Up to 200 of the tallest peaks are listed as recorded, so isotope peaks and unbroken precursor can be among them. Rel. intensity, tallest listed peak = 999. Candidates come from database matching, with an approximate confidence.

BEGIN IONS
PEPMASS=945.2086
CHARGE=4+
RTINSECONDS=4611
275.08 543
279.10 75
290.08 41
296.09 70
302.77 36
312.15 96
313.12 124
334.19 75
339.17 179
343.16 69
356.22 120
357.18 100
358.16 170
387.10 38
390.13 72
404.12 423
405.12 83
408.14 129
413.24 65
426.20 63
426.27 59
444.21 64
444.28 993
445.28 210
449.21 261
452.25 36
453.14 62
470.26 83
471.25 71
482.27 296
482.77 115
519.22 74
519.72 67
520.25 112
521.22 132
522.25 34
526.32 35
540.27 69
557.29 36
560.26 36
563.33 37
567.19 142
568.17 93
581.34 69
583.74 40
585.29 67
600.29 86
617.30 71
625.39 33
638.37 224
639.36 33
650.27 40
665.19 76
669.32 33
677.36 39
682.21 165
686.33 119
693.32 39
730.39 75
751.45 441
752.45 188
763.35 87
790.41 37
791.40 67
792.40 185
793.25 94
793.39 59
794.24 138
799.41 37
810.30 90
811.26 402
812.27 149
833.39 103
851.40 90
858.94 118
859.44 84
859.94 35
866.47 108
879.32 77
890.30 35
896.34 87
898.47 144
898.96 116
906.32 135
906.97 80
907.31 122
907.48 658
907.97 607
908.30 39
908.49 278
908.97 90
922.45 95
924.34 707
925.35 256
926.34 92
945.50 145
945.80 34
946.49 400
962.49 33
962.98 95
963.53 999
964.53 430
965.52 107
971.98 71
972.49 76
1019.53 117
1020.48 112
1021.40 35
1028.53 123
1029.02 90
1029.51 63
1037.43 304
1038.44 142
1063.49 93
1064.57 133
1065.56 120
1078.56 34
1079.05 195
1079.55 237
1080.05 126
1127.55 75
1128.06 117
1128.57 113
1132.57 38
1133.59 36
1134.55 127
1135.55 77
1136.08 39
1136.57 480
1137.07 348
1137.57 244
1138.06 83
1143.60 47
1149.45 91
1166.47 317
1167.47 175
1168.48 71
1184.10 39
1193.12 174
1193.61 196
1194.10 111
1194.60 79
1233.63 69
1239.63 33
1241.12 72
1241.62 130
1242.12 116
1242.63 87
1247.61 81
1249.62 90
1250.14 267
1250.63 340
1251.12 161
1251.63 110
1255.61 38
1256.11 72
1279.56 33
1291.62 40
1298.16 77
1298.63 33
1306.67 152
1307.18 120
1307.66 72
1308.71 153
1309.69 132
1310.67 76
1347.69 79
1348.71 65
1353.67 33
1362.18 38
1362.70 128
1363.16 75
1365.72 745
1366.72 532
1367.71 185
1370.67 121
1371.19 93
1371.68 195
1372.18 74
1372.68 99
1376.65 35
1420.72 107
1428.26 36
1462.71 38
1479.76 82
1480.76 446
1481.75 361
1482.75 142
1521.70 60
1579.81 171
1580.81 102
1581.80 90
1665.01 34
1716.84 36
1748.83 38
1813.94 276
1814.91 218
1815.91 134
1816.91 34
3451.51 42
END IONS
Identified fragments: 275.08 b2, 279.10 int YD, 290.08 int C(+57.02)E, 334.19 int PHV, 339.17 int EIN-H2O, 343.16 int NLD, 356.22 int ELI, 357.18 int EIN, 358.16 int DEL, 387.10 b3-NH3, 390.13 int EYD-H2O, 404.12 b3, 408.14 int EYD, 426.27 y4-H2O, 444.28 y4, 445.28 y4 M+1, 449.21 int PHVN(+0.98), 453.14 int C(+57.02)EY, 470.26 int IEIN, 482.27 y9++, 482.77 y9++ M+1, 520.25 int PDLGH, 521.22 int YDEL, 563.33 y5-H2O, 567.19 b4, 568.17 int C(+57.02)EYD, 581.34 y5, 638.37 y6, 665.19 b5-NH3, 682.21 b5, 751.45 y7, 752.45 y7 M+1, 790.41 y15++, 793.25 b6-H2O, 794.24 b6-NH3, 811.26 b6, 812.27 b6 M+1, 858.94 y16++, 859.44 y16++ M+1, 859.94 y16++ M+2, 866.47 y8, 896.34 a7, 898.47 y17-H2O++, 898.96 y17-H2O++ M+1, 907.48 y17++, 924.34 b7, 925.35 b7 M+1, 926.34 b7 M+2, 962.98 y18-H2O++, 963.53 y9, 964.53 y9 M+1, 971.98 y18++, 1019.53 y19-H2O++, 1028.53 y19++, 1029.02 y19++ M+1, 1037.43 b8, 1038.44 b8 M+1, 1064.57 y10, 1065.56 y10 M+1, 1079.05 y20++, 1079.55 y20++ M+1, 1080.05 y20++ M+2, 1127.55 y21-H2O++, 1128.06 y21-NH3++, 1128.57 y21-NH3++ M+1, 1136.57 y21++, 1137.07 y21++ M+1, 1137.57 y21++ M+2, 1138.06 y21++ M+3, 1149.45 b9-NH3, 1166.47 b9, 1167.47 b9 M+1, 1168.48 b9 M+2, 1184.10 y22-H2O++, 1193.12 y22++, 1193.61 y22++ M+1, 1241.12 y23-H2O++, 1241.62 y23-NH3++, 1242.12 y23-NH3++ M+1, 1242.63 y23-NH3++ M+2, 1250.14 y23++, 1250.63 y23++ M+1, 1279.56 b10, 1298.16 y24-NH3++, 1306.67 y24++, 1307.18 y24++ M+1, 1308.71 y12, 1347.69 y13-H2O, 1348.71 y13-H2O M+1, 1362.18 y25-H2O++, 1362.70 y25-NH3++, 1365.72 y13, 1366.72 y13 M+1, 1371.19 y25++, 1462.71 y14-H2O, 1480.76 y14, 1481.75 y14 M+1, 1482.75 y14 M+2, 1579.81 y15, 1580.81 y15 M+1, 1581.80 y15 M+2, 1813.94 y17
Rank 1: NC(+57.02)EYDELIEINLDTLEPHVN(+0.98)GPFTPDLGHPISK
Match confidence: 95%
Mass error: +4.6 ppm | Matched intensity: 70% | Protein: Aconitate hydratase, mitochondrial (mAcon1, Q9VIE8) | Taxon: Drosophila melanogaster | Measured neutral mass: 3776.805 Da

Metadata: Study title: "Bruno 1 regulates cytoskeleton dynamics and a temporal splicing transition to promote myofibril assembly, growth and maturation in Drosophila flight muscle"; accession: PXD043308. The sample comes from Drosophila melanogaster. The sample: material: flight muscle. The peptides result from digestion with trypsin. The peptide ions were fragmented by HCD; the mass spectrometer was Q Exactive HF.